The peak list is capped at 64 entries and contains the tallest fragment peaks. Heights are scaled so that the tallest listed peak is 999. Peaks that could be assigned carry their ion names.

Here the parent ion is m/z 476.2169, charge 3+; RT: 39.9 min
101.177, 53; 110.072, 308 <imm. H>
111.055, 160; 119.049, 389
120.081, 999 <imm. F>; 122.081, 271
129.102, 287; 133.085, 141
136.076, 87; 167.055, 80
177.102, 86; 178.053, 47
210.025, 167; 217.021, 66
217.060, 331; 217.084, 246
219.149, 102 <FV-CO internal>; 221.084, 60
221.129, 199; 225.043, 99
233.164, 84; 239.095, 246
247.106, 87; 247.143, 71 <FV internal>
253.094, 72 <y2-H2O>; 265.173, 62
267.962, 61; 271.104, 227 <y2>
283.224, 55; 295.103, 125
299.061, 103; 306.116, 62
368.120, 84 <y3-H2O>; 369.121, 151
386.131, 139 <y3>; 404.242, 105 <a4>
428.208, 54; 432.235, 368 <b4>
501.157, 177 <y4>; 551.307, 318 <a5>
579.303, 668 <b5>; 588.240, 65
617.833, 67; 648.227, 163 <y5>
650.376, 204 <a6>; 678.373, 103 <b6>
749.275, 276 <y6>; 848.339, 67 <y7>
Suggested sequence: RGFAFVTFDDHD
Match confidence: 99%
Molecular formula: C65H87N17O20
Theoretical neutral mass: 1425.6313 Da
Precursor error: -1.7 ppm
Explained intensity: 53%
Backbone bonds with an ion: 7 of 11
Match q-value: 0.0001
Observed mass: 1425.629 Da
Stretches of unproven order: R1-A4, H11-D12

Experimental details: In terms of species, the sample is from Homo sapiens. Protease: trypsin.